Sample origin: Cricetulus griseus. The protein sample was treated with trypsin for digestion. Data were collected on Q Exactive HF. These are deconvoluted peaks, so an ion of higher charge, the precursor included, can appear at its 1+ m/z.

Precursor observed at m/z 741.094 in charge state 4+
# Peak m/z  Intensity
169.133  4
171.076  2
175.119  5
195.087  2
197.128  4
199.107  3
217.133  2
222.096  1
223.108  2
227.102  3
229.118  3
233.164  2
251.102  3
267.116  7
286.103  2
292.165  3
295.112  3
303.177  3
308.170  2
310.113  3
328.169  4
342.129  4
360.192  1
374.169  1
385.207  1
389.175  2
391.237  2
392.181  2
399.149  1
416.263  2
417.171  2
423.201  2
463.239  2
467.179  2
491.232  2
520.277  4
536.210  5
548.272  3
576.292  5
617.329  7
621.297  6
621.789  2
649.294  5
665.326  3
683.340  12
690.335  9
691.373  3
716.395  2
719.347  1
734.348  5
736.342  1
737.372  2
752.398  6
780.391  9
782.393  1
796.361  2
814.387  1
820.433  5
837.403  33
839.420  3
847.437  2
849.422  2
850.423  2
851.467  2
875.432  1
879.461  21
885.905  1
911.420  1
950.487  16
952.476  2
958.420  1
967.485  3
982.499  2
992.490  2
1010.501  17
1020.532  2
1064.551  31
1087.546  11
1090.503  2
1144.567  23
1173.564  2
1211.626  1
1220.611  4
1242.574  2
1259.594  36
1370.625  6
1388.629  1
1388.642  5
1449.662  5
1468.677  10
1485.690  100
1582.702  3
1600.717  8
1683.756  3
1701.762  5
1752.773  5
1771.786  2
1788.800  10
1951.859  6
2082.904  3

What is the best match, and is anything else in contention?
#1 YKVEYPVMYSTDPEN[+0.9840]GHIFNC[+57.0215]IQR [very strong, 98%]

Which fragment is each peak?
int. PV-28	169.133
y1	175.119
int. GH	195.087
int. PV	197.128
int. PE-28	199.107
int. YS-28	223.108
int. PE	227.102
int. VE	229.118
int. YS	251.102
int. MY-28	267.116
b2	292.165
int. MY	295.112
y2	303.177
int. GHI	308.170
int. N[+0.9840]GH	310.113
int. PVM	328.169
int. DPE	342.129
int. YPV	360.192
int. VEY-18	374.169
b3	391.237
int. VEY	392.181
int. PEN[+0.9840]G	399.149
y3	416.263
int. N[+0.9840]GHI	423.201
int. YSTD	467.179
int. YPVM	491.232
b4	520.277
int. PEN[+0.9840]GH	536.210
y4	576.292
int. PEN[+0.9840]GHI	649.294
b5-18	665.326
b5	683.340
y5	690.335
y12-18^2	734.348
a6	752.398
b6	780.391
y6	837.403
a7	851.467
b7	879.461
y15-18^2	885.905
y7	950.487
b8-18	992.490
b8	1010.501
y8	1087.546
y9	1144.567
b9	1173.564
y10	1259.594
y11-18	1370.625
y11	1388.642
y12	1485.690
y13-18	1582.702
y13	1600.717
y14-18	1683.756
y14	1701.762
y15	1788.800
y16	1951.859
y17	2082.904